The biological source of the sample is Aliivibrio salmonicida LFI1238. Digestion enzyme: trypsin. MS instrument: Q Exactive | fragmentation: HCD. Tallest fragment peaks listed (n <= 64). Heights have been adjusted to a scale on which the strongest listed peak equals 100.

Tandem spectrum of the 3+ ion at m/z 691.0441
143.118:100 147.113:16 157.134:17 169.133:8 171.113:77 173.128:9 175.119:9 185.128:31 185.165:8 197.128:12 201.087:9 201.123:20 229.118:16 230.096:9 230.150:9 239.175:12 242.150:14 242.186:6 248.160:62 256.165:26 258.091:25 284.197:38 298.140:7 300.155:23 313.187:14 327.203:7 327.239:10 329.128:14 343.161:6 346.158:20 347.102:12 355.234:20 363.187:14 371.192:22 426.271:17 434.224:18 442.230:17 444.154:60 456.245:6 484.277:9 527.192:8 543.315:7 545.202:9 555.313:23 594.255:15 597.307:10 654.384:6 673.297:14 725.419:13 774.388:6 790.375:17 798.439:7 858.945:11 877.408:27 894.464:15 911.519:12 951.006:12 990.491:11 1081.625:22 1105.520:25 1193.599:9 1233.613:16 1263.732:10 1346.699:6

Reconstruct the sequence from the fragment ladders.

The precursor at m/z 691.0441, charge 3+, has a neutral mass of 2070.110 Da.

The y ions, taken from the C-terminus, build up from water plus a proton (19.018):
y1 147.113: +128.095 = K
y2 248.160: +101.047 = T
y3 363.187: +115.027 = D
y4 434.224: +71.037 = A
y5 594.255: +160.031 = C(+57.02)
y7 790.375: +196.120 = a mass that would fit P + V
y8 877.408: +87.033 = S
y9 990.491: +113.083 = L/I
y10 1105.520: +115.029 = D
y11 1233.613: +128.093 = K
y12 1346.699: +113.086 = L/I
The whole peptide (MH+) lies 724.42 above the last y ion, matching a gap, not read here

In the b series, reading runs from the N-terminus and begins at a proton (1.007):
b2 171.113: +170.106 = a mass that would fit A + V, or G + L/I
b3 284.197: +113.084 = L/I
b4 355.234: +71.037 = A
b5 426.271: +71.037 = A
b7 654.384: +228.113 = a mass that would fit D + L/I, or E + V, or M + P
b8 725.419: +71.035 = A
b? 1081.625: +356.206 = a gap, not read here

From these steps alone: <gap 170.106>LAA<gap 228.113>ALKDLS<gap 196.120>C(+57.02)ADTK. L stands for leucine or isoleucine, which have the same mass.

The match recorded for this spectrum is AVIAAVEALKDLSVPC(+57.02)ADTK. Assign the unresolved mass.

The gap of 170.106 is AV, calculated 170.106.
The gap of 228.113 is VE, calculated 228.111.
The gap of 196.120 is VP, calculated 196.121.
The whole peptide comes to 2070.103 Da, against 2070.110 measured.

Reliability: 99%
Peak labels:
143.118: a2
147.113: y1
157.134: int IA-CO
169.133: int VP-CO
171.113: b2
173.128: int LS-CO
185.128: int IA
197.128: int VP
201.087: int EA
201.123: int LS
229.118: int VE
230.096: int PC(+57.02)-CO
230.150: y2-H2O
242.150: int AAV
242.186: int LK
248.160: y2
256.165: int IAA
258.091: int PC(+57.02)
284.197: b3
300.155: int AVE
327.239: a4
329.128: int PC(+57.02)A
346.158: y6²⁺
347.102: int C(+57.02)AD
355.234: b4
363.187: y3
371.192: int AAVE
426.271: b5
434.224: y4
444.154: int PC(+57.02)AD
545.202: int PC(+57.02)ADT
594.255: y5
654.384: b7
673.297: y6-H2O
725.419: b8
790.375: y7
858.945: y16²⁺
877.408: y8
894.464: y17²⁺
951.006: y18²⁺
990.491: y9
1081.625: b11
1105.520: y10
1233.613: y11
1263.732: b13-H2O
1346.699: y12